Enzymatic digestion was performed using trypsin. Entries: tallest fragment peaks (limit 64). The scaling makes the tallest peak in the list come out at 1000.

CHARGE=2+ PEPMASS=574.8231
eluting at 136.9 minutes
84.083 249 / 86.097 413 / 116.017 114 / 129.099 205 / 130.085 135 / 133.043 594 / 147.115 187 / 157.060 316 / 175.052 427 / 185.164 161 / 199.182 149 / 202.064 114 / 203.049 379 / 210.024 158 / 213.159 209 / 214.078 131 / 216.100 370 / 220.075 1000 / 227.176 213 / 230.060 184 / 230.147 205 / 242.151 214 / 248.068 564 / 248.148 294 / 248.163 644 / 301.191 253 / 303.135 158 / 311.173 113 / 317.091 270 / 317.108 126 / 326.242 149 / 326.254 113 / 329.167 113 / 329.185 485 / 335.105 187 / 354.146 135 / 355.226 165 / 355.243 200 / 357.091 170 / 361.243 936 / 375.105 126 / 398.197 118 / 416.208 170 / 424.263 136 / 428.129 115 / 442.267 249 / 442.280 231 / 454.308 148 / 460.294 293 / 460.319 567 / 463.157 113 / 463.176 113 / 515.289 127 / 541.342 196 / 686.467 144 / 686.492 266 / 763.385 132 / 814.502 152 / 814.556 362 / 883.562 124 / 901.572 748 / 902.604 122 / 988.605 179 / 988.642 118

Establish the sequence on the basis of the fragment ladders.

In neutral form, the 2+ precursor at m/z 574.8231 has a mass of 1147.632 Da.

y ladder, read from the C-terminal end, beginning with water plus a proton (19.018):
y1 147.115: +128.097 = K
y2 248.163: +101.048 = T
y3 361.243: +113.080 = L/I
y4 460.319: +99.076 = V
y6 686.492: +226.173 = maybe L/I + L/I
y? 814.556: +128.064 = a mass that would fit Q, or A + G
y? 901.572: +87.016 = S
y? 988.605: +87.033 = S
The last y ion falls 160.03 short of MH+, which corresponds to C(+57.02)

The b-ion series, read from the N-terminus, with a start of 1.007 (one proton):
b2 248.068: +247.061 = a mass that would fit C(+57.02) + S
b3 335.105: +87.037 = S
b? 463.157: +128.052 = a mass that would fit Q, or A + G

Result: C(cam)SS[128.052 Da][226.173 Da]VLTK, incomplete where a mass is shown. Mass does not tell L from I, so L stands for either.

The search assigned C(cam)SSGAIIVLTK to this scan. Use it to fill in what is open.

128.052: GA, 128.059 by calculation
226.173: II, 226.168 by calculation
The whole peptide comes to 1147.627 Da, against 1147.632 measured.

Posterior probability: 99%
Peak identities:
84.083,K-NH3 immonium
86.097,L/I immonium
130.085,y1-NH3
133.043,a1
147.115,y1
185.164,int(IV-CO)
199.182,int(II-CO)
213.159,int(IV)
216.100,int(SGA)
220.075,a2
227.176,int(II)
230.060,b2-H2O
230.147,y2-H2O
242.151,int(GAI)
248.068,b2
248.163,y2
303.135,int(SSGA)
317.091,b3-H2O
326.242,int(IIV)
329.185,int(SGAI)
335.105,b3
355.243,int(GAII)
361.243,y3
442.280,y9-H2O++
460.319,y4
463.157,b5
686.492,y6
814.556,y8
883.562,y9-H2O
901.572,y9
988.605,y10